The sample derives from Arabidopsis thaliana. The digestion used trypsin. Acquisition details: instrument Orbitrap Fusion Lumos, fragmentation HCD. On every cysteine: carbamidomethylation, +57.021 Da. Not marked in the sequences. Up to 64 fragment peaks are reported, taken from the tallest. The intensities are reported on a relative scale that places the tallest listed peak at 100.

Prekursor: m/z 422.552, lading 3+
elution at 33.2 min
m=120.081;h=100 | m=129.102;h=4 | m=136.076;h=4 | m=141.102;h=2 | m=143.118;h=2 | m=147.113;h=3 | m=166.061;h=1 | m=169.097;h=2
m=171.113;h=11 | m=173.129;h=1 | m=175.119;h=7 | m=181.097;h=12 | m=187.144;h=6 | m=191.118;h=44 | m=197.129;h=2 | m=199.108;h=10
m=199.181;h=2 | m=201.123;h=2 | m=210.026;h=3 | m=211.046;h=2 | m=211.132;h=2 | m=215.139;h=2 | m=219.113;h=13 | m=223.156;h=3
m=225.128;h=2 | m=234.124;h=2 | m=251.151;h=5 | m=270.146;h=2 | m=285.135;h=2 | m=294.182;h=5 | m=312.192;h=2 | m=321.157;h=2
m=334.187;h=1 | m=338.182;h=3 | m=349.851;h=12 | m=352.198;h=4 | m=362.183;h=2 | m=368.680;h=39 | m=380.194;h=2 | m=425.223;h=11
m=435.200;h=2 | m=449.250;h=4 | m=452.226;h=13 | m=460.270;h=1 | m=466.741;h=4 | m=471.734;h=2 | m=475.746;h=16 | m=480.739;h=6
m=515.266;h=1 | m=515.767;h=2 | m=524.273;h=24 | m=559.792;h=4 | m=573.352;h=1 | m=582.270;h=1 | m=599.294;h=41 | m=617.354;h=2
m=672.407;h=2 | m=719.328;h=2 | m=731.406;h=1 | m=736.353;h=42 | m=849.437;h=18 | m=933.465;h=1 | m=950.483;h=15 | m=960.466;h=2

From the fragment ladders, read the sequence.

The 3+ precursor at m/z 422.552 corresponds to a neutral mass of 1264.634 Da.

y ladder, starting at 19.018 for water plus a proton, read from the C-terminus:
y1 175.119: +156.101 = R
y2 338.182: +163.063 = Y
y3 452.226: +114.044 = N
y4 599.294: +147.068 = F
y5 736.353: +137.059 = H
y6 849.437: +113.084 = L/I
y7 950.483: +101.046 = T
The gap from the last y ion to the whole peptide (MH+) is 315.16, which corresponds to a gap, not read here

That gives <gap 315.16>TLHFNYR; these steps do not settle the rest. L is written for L/I.

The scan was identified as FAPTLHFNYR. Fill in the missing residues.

315.16 = FAP (calculated 315.158)
The peptide's calculated mass is 1264.635 Da.

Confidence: almost certain
Ion assignments:
  120.081 immonium F
  191.118 a2
  736.353 y5
  599.294 y4
  368.680 y5²⁺
  524.273 y8²⁺
  849.437 y6
  475.746 y7²⁺
  950.483 y7
  452.226 y3
  219.113 b2
  349.851 y8³⁺
  181.097 int. PT-H2O
  425.223 y6²⁺
  171.113 int. PT-CO
  199.108 int. PT
  175.119 y1
  187.144 int. TL-CO
  251.151 int. LH
  294.182 int. PTL-H2O
  136.076 immonium Y
  449.250 int. PTLH
  466.741 y7-H2O²⁺
  352.198 int. TLH
  559.792 y9²⁺
  338.182 y2
  223.156 int. LH-CO
  719.328 y5-NH3
  285.135 int. HF
  141.102 int. AP-CO
  321.157 y2-NH3
  435.200 y3-NH3
  197.129 int. TL-H2O
  312.192 int. PTL
  215.139 int. TL
  270.146 int. APT
  515.767 y8-H2O²⁺ M+1
  169.097 int. AP
  515.266 y8-H2O²⁺
  334.187 int. TLH-H2O
  582.270 y4-NH3
  933.465 y7-NH3